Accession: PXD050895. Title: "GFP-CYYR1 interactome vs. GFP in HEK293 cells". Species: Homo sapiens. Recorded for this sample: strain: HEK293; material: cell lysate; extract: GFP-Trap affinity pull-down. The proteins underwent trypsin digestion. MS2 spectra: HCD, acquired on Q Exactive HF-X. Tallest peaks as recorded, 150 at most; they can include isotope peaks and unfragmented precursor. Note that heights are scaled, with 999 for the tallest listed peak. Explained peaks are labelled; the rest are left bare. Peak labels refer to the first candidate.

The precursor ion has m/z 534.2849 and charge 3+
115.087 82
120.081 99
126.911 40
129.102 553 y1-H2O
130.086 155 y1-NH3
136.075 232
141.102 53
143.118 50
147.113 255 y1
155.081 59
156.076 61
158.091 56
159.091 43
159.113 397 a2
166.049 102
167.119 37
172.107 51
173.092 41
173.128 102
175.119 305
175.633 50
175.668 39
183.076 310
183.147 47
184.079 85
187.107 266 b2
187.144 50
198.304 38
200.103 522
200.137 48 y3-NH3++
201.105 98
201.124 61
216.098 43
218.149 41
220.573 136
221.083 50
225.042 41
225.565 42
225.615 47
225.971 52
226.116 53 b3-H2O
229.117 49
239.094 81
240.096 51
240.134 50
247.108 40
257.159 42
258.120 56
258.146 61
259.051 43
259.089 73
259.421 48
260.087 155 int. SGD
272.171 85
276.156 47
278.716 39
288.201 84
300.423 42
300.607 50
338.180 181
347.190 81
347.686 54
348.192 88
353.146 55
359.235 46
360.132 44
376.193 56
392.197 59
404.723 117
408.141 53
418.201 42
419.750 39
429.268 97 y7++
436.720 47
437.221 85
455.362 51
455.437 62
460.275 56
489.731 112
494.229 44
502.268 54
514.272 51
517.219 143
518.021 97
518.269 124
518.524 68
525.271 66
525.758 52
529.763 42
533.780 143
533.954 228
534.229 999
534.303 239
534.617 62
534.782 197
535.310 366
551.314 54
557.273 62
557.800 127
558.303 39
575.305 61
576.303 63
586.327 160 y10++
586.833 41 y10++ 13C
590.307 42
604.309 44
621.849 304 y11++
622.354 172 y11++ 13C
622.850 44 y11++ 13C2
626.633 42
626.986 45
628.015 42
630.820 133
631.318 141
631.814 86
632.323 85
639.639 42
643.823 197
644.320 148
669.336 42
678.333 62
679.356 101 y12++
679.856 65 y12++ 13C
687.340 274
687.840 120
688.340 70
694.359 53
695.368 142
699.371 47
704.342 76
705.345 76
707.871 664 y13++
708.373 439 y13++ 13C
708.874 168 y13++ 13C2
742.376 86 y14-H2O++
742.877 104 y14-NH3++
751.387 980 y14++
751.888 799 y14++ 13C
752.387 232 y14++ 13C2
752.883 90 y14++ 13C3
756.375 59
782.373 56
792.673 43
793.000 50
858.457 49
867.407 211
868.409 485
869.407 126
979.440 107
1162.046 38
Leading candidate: VSGDAAQDLDRGLRK (0.99)
Elemental formula: C65H113N23O24
Calculated monoisotopic mass: 1599.8329 Da
Precursor error: -0.0 ppm
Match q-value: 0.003
From protein: Insulin receptor substrate 2 (IRS2, Q9Y4H2)
Species: Homo sapiens
Observed mass: 1599.833 Da
Residues the ladder does not order: A6-D8, L9-R14